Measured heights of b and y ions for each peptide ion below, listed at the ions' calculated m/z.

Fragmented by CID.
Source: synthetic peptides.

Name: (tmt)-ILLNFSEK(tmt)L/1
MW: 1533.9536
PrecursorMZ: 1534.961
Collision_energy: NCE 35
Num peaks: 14
456.338 4 b2
489.360 9 y2
569.422 8 b3
618.402 5 y3
683.465 14 b4
705.434 14 y4
830.534 16 b5
852.503 13 y5
917.566 11 b6
966.546 22 y6
1046.608 24 b7
1079.630 20 y7
1192.714 41 y8
1403.866 100 b8

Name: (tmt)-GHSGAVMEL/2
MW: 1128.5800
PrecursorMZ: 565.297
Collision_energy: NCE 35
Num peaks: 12
261.145 7 y2
320.174 6 b5++
369.708 26 b6++
392.185 5 y3
424.251 2 b2
435.229 19 b7++
491.253 9 y4
499.750 100 b8++
511.283 1 b3
639.341 5 b5
738.410 18 b6
869.450 9 b7

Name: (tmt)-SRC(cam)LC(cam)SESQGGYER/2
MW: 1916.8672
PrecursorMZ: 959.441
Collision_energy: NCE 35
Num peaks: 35
304.162 2 y2
317.202 3 b1
467.225 2 y3
473.303 11 b2
506.720 1 y9++
524.246 4 y4
561.765 4 b7++
581.268 13 y5
605.281 4 b8++
633.334 2 b3
643.278 2 y11++
669.311 10 b9++
697.821 9 b10++
709.326 11 y6
723.293 1 y12++
726.332 29 b11++
746.418 7 b4
796.358 100 y7
801.343 8 y13++
807.864 26 b12++
872.385 90 b13++
906.449 24 b5
925.401 11 y8
993.481 7 b6
1012.433 16 y9
1122.523 69 b7
1172.464 13 y10
1209.555 7 b8
1285.548 15 y11
1337.614 13 b9
1394.635 6 b10
1445.578 28 y12
1451.657 4 b11
1614.720 7 b12
1743.763 52 b13

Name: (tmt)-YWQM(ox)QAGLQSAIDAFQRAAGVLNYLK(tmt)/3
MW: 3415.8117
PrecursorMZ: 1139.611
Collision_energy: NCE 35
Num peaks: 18
376.276 8 y1
707.371 8 b3
840.493 100 y13++
879.550 8 y5
978.619 8 y6
1035.640 8 y7
1053.503 8 b6
1097.613 8 y18++
1106.677 8 y8
1110.524 8 b7
1177.714 8 y9
1182.666 17 y20++
1282.213 8 y22++
1326.184 8 b22++
1351.667 8 b9
1512.800 8 y25++
1521.279 8 b25++
1737.847 17 b13